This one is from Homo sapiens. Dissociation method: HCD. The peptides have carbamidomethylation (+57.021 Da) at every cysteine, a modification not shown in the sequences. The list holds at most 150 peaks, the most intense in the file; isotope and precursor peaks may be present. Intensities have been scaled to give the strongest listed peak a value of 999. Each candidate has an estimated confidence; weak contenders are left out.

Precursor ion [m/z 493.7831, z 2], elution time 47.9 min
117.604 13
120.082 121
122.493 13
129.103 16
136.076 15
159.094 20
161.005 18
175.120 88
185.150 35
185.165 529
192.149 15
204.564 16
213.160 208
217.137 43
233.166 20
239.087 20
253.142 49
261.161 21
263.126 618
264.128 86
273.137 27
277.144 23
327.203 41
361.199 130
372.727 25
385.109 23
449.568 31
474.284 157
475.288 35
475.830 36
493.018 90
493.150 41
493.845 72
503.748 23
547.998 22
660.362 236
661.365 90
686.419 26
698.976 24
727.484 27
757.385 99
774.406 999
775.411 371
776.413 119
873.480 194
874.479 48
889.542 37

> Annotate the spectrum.
175.120: y1; 361.199: y2; 474.284: y3; 660.362: y4; 774.406: y5; 873.480: y6; 213.160: b2; 327.203: b3; 757.385: y5-NH3; 185.165: a2; 159.094: Imm-W; 475.288: y3 isotope; 661.365: y4 isotope; 775.411: y5 isotope; 776.413: y5 2nd isotope; 874.479: y6 isotope

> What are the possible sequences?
{"LVNWIWR": 0.99}

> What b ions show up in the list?
b2 and b3.

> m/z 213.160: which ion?
m/z 213.160 = b2; the first 2 residues (LV), charge 1+.